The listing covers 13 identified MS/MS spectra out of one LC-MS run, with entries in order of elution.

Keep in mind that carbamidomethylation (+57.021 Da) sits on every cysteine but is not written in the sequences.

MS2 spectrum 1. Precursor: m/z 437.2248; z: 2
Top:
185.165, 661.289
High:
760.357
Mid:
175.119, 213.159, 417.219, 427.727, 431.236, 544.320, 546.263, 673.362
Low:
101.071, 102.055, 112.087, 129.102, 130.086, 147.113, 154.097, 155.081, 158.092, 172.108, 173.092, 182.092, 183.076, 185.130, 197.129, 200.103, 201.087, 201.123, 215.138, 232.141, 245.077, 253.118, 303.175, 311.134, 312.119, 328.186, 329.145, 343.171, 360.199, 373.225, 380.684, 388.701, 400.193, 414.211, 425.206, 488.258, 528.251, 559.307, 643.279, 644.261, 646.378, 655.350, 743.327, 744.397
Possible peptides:
1. IVDENGAR (confidence 99%)
Mods: none
Intensity explained: 70%
Residues whose order the peaks leave open: G6-A7
Fragment ions:
* 102.06 = imm. E
* 112.09 = imm. R-NH3
* 158.09 = y1-NH3
* 175.12 = y1
* 185.17 = a2
* 213.16 = b2
* 245.08 = internal-DE
* 303.18 = y3
* 328.19 = b3
* 380.68 = y7++
* 400.19 = y4-NH3
* 417.22 = y4
* 528.25 = y5-H2O
* 546.26 = y5
* 643.28 = y6-H2O
* 644.26 = y6-NH3
* 661.29 = y6
* 743.33 = y7-NH3
* 760.36 = y7

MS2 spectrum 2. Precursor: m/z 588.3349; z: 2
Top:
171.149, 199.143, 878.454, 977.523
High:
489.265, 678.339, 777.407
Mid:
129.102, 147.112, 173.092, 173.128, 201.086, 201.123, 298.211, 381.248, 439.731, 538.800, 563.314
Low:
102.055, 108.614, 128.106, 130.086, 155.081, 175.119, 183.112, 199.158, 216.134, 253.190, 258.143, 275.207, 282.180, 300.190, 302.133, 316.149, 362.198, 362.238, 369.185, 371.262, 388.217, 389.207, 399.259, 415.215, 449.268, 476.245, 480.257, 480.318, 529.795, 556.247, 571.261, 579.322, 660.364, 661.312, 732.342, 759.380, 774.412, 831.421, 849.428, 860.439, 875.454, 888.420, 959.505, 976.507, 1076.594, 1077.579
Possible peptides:
1. VVVTVDNSSKK (confidence 99%)
Mods: none
Intensity explained: 89%
Residues whose order the peaks leave open: none
Fragment ions:
* 129.10 = y1-H2O
* 130.09 = y1-NH3
* 147.11 = y1
* 171.15 = a2
* 173.13 = internal-VT-CO
* 183.11 = internal-VT-H2O
* 199.14 = b2
* 201.12 = internal-VT
* 216.13 = internal-SK
* 275.21 = y2
* 282.18 = internal-VVT-H2O
* 298.21 = b3
* 300.19 = internal-VVT
* 316.15 = internal-TVD
* 362.24 = y3
* 371.26 = a4
* 381.25 = b4-H2O
* 389.21 = y7++
* 399.26 = b4
* 415.22 = internal-VTVD
* 439.73 = y8++
* 449.27 = y4
* 480.26 = y9-H2O++
* 480.32 = b5-H2O
* 489.27 = y9++
* 529.80 = y10-H2O++
* 538.80 = y10++
* 563.31 = y5
* 579.32 = precursor-H2O++
* 661.31 = y6-NH3
* 678.34 = y6
* 777.41 = y7
* 860.44 = y8-H2O
* 878.45 = y8
* 959.51 = y9-H2O
* 977.52 = y9
* 1076.59 = y10

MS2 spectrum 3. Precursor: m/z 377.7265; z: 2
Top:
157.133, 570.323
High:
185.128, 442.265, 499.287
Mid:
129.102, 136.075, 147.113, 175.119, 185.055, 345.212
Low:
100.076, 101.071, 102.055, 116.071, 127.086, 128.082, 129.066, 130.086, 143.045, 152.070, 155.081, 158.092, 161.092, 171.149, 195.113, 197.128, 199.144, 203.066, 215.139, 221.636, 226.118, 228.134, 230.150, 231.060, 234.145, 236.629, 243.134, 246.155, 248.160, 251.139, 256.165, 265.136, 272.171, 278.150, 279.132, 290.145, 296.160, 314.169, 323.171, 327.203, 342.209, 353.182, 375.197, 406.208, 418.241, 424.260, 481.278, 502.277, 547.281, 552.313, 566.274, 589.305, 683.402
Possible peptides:
1. ALAGPPTK (confidence 99%)
Mods: none
Intensity explained: 76%
Residues whose order the peaks leave open: none
Fragment ions:
* 101.07 = internal-AG-CO
* 127.09 = internal-GP-CO
* 129.07 = internal-AG
* 129.10 = y1-H2O
* 130.09 = y1-NH3
* 147.11 = y1
* 155.08 = internal-GP
* 157.13 = a2
* 185.13 = b2
* 195.11 = internal-PP
* 221.64 = y4++
* 226.12 = internal-AGP
* 230.15 = y2-H2O
* 248.16 = y2
* 256.17 = b3
* 278.15 = internal-PPT-H2O
* 296.16 = internal-PPT
* 323.17 = internal-AGPP
* 327.20 = y3-H2O
* 342.21 = y7++
* 345.21 = y3
* 353.18 = internal-GPPT
* 442.27 = y4
* 481.28 = y5-H2O
* 499.29 = y5
* 552.31 = y6-H2O
* 570.32 = y6
* 683.40 = y7

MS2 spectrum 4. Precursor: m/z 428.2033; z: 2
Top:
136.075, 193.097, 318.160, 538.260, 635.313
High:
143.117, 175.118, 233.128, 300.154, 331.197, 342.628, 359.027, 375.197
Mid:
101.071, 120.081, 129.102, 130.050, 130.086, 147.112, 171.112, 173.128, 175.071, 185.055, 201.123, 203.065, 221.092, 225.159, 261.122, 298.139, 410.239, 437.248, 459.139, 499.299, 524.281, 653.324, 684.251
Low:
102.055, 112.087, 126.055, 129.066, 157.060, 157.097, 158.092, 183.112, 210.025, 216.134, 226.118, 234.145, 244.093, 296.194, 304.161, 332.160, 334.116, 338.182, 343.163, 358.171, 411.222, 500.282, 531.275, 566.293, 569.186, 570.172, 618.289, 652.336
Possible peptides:
1. GYPYAER (confidence 98%)
Mods: none
Intensity explained: 56%
Residues whose order the peaks leave open: G1-Y2
Fragment ions:
* 102.06 = imm. E
* 112.09 = imm. R-NH3
* 136.08 = imm. Y
* 158.09 = y1-NH3
* 175.12 = y1
* 193.10 = a2
* 221.09 = b2
* 261.12 = y4-NH3++
* 304.16 = y2
* 318.16 = y5++
* 332.16 = internal-PYA
* 358.17 = y3-NH3
* 375.20 = y3
* 538.26 = y4
* 618.29 = y5-NH3
* 635.31 = y5

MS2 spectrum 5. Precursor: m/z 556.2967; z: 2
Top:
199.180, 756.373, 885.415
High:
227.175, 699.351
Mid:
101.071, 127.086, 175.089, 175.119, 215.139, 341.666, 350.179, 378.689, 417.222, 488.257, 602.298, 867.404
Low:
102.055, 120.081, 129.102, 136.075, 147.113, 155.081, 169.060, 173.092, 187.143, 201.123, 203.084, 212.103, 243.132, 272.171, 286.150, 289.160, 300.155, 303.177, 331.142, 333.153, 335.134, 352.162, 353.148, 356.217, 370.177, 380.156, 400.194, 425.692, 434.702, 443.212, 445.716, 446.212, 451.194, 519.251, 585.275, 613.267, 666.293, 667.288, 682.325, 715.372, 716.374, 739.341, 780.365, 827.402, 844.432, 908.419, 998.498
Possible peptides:
1. LIEGPNANQR (confidence 99%)
Mods: none
Intensity explained: 84%
Residues whose order the peaks leave open: none
Fragment ions:
* 101.07 = imm. Q
* 102.06 = imm. E
* 127.09 = internal-GP-CO
* 155.08 = internal-GP
* 175.12 = y1
* 199.18 = a2
* 212.10 = internal-PN
* 215.14 = internal-IE-CO
* 227.18 = b2
* 243.13 = internal-IE
* 286.15 = y2-NH3
* 300.16 = internal-IEG
* 303.18 = y2
* 341.67 = y6-NH3++
* 350.18 = y6++
* 356.22 = b3
* 370.18 = y7-NH3++
* 378.69 = y7++
* 400.19 = y3-NH3
* 417.22 = y3
* 434.70 = y8-NH3++
* 443.21 = y8++
* 488.26 = y4
* 585.28 = y5-NH3
* 602.30 = y5
* 682.33 = y6-NH3
* 699.35 = y6
* 739.34 = y7-NH3
* 756.37 = y7
* 867.40 = y8-H2O
* 885.42 = y8
* 998.50 = y9

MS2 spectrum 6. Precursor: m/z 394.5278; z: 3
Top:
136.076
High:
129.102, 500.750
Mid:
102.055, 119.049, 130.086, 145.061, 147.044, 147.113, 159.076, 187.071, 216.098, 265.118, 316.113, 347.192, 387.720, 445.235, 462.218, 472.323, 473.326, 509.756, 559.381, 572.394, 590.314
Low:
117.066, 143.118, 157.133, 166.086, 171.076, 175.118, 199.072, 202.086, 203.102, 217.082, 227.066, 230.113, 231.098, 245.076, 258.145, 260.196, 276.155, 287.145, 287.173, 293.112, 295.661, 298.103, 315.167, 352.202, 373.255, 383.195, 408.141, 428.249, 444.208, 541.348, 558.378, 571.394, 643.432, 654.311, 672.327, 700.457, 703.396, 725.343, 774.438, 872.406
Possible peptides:
1. YEDALKDAEK (confidence 99%)
Mods: none
Intensity explained: 70%
Residues whose order the peaks leave open: none
Fragment ions:
* 102.06 = imm. E
* 129.10 = y1-H2O
* 130.09 = y1-NH3
* 136.08 = imm. Y
* 147.11 = y1
* 159.08 = internal-DA-CO
* 187.07 = internal-DA
* 217.08 = internal-ED-CO
* 227.07 = internal-ED-H2O
* 245.08 = internal-ED
* 258.15 = y2-H2O
* 265.12 = a2
* 276.16 = y2
* 287.15 = y5-NH3++
* 293.11 = b2
* 295.66 = y5++
* 298.10 = internal-EDA-H2O
* 316.11 = internal-EDA
* 347.19 = y3
* 352.20 = y6++
* 387.72 = y7++
* 408.14 = b3
* 428.25 = internal-DALK
* 444.21 = y4-H2O
* 445.24 = y8++
* 462.22 = y4
* 500.75 = y9-H2O++
* 509.76 = y9++
* 590.31 = y5
* 703.40 = y6
* 774.44 = y7
Probable co-eluting peptide: SGAVVVVR, charge 2, m/z 393.75; its peaks: b2 145.06, y1 175.12, b3 216.10, b4 315.17, y3 373.26, y4 472.32, y5 571.39

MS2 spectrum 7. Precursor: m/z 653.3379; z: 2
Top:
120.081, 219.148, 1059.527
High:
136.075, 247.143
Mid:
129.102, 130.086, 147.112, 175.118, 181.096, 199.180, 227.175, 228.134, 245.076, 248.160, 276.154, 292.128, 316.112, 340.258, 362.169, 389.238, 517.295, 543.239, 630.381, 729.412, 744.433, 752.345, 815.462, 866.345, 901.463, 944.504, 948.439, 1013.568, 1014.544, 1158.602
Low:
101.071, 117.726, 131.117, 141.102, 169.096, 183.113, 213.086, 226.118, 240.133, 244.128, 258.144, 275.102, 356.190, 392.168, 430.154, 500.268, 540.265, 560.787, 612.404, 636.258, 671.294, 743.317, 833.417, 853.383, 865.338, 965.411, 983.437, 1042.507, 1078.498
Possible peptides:
1. FVDEANLQIEK (confidence 99%)
Mods: none
Intensity explained: 62%
Residues whose order the peaks leave open: A5-N6
Fragment ions:
* 101.07 = imm. Q
* 120.08 = imm. F
* 129.10 = y1-H2O
* 130.09 = y1-NH3
* 147.11 = y1
* 219.15 = a2
* 228.13 = internal-NL
* 245.08 = internal-DE
* 247.14 = b2
* 258.14 = y2-H2O
* 276.15 = y2
* 316.11 = internal-DEA
* 356.19 = internal-NLQ
* 362.17 = b3
* 389.24 = y3
* 430.15 = internal-DEAN
* 500.27 = y4-NH3
* 517.30 = y4
* 630.38 = y5
* 815.46 = y7
* 944.50 = y8
* 1042.51 = y9-NH3
* 1059.53 = y9
* 1158.60 = y10

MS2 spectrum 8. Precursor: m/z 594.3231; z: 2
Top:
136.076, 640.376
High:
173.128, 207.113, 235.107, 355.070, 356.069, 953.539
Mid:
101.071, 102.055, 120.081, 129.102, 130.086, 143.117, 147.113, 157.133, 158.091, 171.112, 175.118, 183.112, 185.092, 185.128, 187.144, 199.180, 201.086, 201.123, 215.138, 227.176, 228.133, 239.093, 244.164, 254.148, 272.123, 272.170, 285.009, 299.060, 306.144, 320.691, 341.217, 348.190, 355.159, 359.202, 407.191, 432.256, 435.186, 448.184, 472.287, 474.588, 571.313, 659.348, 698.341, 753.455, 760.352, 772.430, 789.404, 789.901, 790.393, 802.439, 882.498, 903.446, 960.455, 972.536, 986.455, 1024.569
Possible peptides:
1. YAAELPAISPR (confidence 99%)
Mods: none
Intensity explained: 54%
Residues whose order the peaks leave open: P6-A7
Fragment ions:
* 102.06 = imm. E
* 136.08 = imm. Y
* 157.13 = internal-AI-CO
* 158.09 = y1-NH3
* 173.13 = internal-IS-CO
* 175.12 = y1
* 183.11 = internal-IS-H2O
* 185.09 = internal-SP
* 185.13 = internal-AI
* 201.09 = internal-AE
* 201.12 = internal-IS
* 207.11 = a2
* 235.11 = b2
* 272.12 = internal-AAE
* 272.17 = y2
* 306.14 = b3
* 320.69 = y6++
* 359.20 = y3
* 407.19 = a4
* 435.19 = b4
* 472.29 = y4
* 640.38 = y6
* 698.34 = b7-H2O
* 753.46 = y7
* 882.50 = y8
* 953.54 = y9
* 1024.57 = y10

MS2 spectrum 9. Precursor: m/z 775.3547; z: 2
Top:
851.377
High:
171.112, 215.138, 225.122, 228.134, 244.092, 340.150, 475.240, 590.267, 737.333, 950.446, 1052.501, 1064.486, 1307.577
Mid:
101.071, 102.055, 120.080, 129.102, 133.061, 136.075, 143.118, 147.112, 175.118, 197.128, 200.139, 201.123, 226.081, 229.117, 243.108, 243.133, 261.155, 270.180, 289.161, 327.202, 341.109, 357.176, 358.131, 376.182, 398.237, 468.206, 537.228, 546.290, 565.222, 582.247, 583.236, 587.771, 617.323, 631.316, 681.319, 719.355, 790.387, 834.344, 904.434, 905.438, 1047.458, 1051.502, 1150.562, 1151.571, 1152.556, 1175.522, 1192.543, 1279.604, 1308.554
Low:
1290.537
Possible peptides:
1. ELDQNVNFDWNR (confidence 99%)
Mods: none
Intensity explained: 60%
Residues whose order the peaks leave open: E1-L2
Fragment ions:
* 101.07 = imm. Q
* 102.06 = a1
* 120.08 = imm. F
* 175.12 = y1
* 201.12 = internal-LD-CO
* 215.14 = a2
* 225.12 = b2-H2O
* 229.12 = internal-LD
* 243.11 = internal-QN
* 243.13 = b2
* 244.09 = internal-DQ
* 289.16 = y2
* 340.15 = b3-H2O
* 357.18 = internal-LDQ
* 468.21 = b4-H2O
* 475.24 = y3
* 582.25 = b5-H2O
* 583.24 = b5-NH3
* 587.77 = y9-H2O++
* 590.27 = y4
* 681.32 = b6-H2O
* 737.33 = y5
* 834.34 = y6-NH3
* 851.38 = y6
* 950.45 = y7
* 1047.46 = y8-NH3
* 1064.49 = y8
* 1175.52 = y9-NH3
* 1192.54 = y9
* 1290.54 = y10-NH3
* 1307.58 = y10

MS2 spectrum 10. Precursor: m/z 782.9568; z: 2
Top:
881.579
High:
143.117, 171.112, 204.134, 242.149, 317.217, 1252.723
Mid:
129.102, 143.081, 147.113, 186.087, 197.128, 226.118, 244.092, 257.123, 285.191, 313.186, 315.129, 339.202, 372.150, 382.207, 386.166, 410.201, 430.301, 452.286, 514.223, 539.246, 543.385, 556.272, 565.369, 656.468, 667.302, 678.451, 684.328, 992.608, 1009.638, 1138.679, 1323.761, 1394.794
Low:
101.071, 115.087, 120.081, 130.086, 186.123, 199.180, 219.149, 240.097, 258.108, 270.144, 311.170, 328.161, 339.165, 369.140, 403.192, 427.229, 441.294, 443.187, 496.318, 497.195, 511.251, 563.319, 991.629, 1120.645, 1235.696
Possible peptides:
1. AVAANEQPQILLLGK (confidence 99%)
Mods: none
Intensity explained: 90%
Residues whose order the peaks leave open: A1-V2, P8-Q9
Fragment ions:
* 101.07 = imm. Q
* 115.09 = internal-AA-CO
* 129.10 = y1-H2O
* 130.09 = y1-NH3
* 143.08 = internal-AA
* 143.12 = a2
* 147.11 = y1
* 171.11 = b2
* 186.09 = internal-AN
* 186.12 = y2-H2O
* 204.13 = y2
* 226.12 = internal-QP
* 240.10 = internal-EQ-H2O
* 242.15 = b3
* 244.09 = internal-NE
* 257.12 = internal-AAN
* 258.11 = internal-EQ
* 285.19 = a4
* 313.19 = b4
* 315.13 = internal-ANE
* 317.22 = y3
* 339.20 = internal-PQI
* 372.15 = internal-NEQ
* 386.17 = internal-AANE
* 410.20 = b5-NH3
* 427.23 = b5
* 430.30 = y4
* 441.29 = y8++
* 443.19 = internal-ANEQ
* 452.29 = internal-PQIL
* 539.25 = b6-NH3
* 543.39 = y5
* 556.27 = b6
* 565.37 = internal-PQILL
* 656.47 = y6
* 667.30 = b7-NH3
* 678.45 = internal-PQILLL
* 684.33 = b7
* 881.58 = y8
* 992.61 = y9-NH3
* 1009.64 = y9
* 1138.68 = y10
* 1235.70 = y11-NH3
* 1252.72 = y11
* 1323.76 = y12
* 1394.79 = y13

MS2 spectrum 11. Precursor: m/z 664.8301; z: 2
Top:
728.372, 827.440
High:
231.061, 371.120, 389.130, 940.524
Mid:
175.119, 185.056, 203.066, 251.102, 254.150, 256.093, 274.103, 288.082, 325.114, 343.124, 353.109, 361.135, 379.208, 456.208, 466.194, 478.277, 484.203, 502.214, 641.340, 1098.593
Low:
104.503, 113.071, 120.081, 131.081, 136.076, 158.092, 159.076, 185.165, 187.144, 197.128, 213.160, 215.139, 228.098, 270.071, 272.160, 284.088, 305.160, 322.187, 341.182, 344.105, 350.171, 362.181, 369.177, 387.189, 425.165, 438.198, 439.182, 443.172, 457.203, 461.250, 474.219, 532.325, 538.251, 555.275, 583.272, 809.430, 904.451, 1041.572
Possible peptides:
1. DDGTLVSYVGFR (confidence 99%)
Mods: none
Intensity explained: 86%
Residues whose order the peaks leave open: none
Fragment ions:
* 120.08 = imm. F
* 131.08 = internal-GT-CO
* 136.08 = imm. Y
* 158.09 = y1-NH3
* 159.08 = internal-GT
* 175.12 = y1
* 185.17 = internal-LV-CO
* 187.14 = internal-TL-CO
* 197.13 = internal-TL-H2O
* 203.07 = a2
* 213.16 = internal-LV
* 215.14 = internal-TL
* 231.06 = b2
* 251.10 = internal-SY
* 254.15 = internal-GTL-H2O
* 256.09 = internal-DGT-H2O
* 270.07 = b3-H2O
* 272.16 = internal-GTL
* 274.10 = internal-DGT
* 288.08 = b3
* 305.16 = y2-NH3
* 322.19 = y2
* 350.17 = internal-VSY
* 361.14 = a4
* 362.18 = y3-NH3
* 371.12 = b4-H2O
* 379.21 = y3
* 387.19 = internal-DGTL
* 389.13 = b4
* 461.25 = y4-NH3
* 474.22 = a5
* 478.28 = y4
* 484.20 = b5-H2O
* 502.21 = b5
* 583.27 = b6-H2O
* 641.34 = y5
* 728.37 = y6
* 809.43 = y7-H2O
* 827.44 = y7
* 940.52 = y8
* 1041.57 = y9
* 1098.59 = y10

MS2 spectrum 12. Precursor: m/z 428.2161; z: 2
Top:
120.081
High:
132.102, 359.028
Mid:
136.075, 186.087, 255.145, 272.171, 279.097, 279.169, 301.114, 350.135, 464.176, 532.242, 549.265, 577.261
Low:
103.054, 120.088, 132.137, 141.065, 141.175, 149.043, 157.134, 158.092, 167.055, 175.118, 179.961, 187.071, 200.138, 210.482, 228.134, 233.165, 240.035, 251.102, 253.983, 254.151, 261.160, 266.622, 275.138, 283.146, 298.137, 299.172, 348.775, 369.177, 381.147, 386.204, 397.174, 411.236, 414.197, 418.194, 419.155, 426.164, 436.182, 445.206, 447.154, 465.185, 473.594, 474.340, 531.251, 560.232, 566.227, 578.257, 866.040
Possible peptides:
1. YDANIFL (confidence 95%)
Mods: none
Intensity explained: 68%
Residues whose order the peaks leave open: Y1-D2
Fragment ions:
* 120.08 = imm. F
* 132.10 = y1
* 136.08 = imm. Y
* 158.09 = internal-AN-CO
* 186.09 = internal-AN
* 187.07 = internal-DA
* 200.14 = internal-NI-CO
* 228.13 = internal-NI
* 251.10 = a2
* 261.16 = y2-H2O
* 279.10 = b2
* 279.17 = y2
* 299.17 = internal-ANI
* 301.11 = internal-DAN
* 350.14 = b3
* 414.20 = internal-DANI
* 436.18 = a4
* 447.15 = b4-NH3
* 464.18 = b4
* 549.27 = a5
* 560.23 = b5-NH3
* 577.26 = b5

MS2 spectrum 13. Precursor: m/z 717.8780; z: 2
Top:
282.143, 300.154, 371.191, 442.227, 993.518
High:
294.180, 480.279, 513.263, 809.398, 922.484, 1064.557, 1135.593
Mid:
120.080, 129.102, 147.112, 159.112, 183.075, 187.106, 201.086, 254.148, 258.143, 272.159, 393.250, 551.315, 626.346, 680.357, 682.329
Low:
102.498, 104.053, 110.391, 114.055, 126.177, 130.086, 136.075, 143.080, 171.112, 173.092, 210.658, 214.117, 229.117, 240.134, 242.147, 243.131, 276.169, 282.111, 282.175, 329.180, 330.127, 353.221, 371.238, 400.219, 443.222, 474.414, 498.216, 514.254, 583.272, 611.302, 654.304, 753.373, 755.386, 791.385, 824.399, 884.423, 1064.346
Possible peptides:
1. [Acetyl]-ASVAAAIEEASVFK (confidence 99%)
Mods: acetylation on the N-terminus
Intensity explained: 90%
Residues whose order the peaks leave open: none
Fragment ions:
* 114.06 = b1
* 120.08 = imm. F
* 129.10 = y1-H2O
* 130.09 = y1-NH3
* 143.08 = internal-AA
* 147.11 = y1
* 159.11 = internal-SV-CO
* 171.11 = internal-VA
* 173.09 = a2
* 183.08 = b2-H2O
* 187.11 = internal-SV
* 201.09 = b2
* 214.12 = internal-AAA
* 240.13 = internal-SVA-H2O
* 242.15 = internal-VAA
* 243.13 = internal-IE
* 258.14 = internal-SVA
* 272.16 = a3
* 276.17 = y2-H2O
* 282.14 = b3-H2O
* 294.18 = y2
* 300.15 = b3
* 329.18 = internal-SVAA
* 330.13 = internal-EEA
* 371.19 = b4
* 393.25 = y3
* 442.23 = b5
* 480.28 = y4
* 513.26 = b6
* 551.32 = y5
* 626.35 = b7
* 680.36 = y6
* 755.39 = b8
* 791.39 = y7-H2O
* 809.40 = y7
* 884.42 = b9
* 922.48 = y8
* 993.52 = y9
* 1064.56 = y10
* 1135.59 = y11

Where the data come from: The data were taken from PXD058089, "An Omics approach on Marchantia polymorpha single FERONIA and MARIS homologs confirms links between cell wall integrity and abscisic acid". Sampled organism(s): Marchantia polymorpha. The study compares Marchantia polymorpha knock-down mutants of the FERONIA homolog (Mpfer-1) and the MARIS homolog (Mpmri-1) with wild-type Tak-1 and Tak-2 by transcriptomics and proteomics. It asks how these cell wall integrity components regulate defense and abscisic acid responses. The sample: run type: fraction series; material: thallus with rhizoids; pooled conditions: Tak-1, Tak-2, Mpfer-1, Mpmri-1; extract: strong cation exchange fractionation; fraction: SCX fraction 5. Proteins were subjected to digestion with trypsin. Instrument and fragmentation method: Q Exactive Plus, HCD.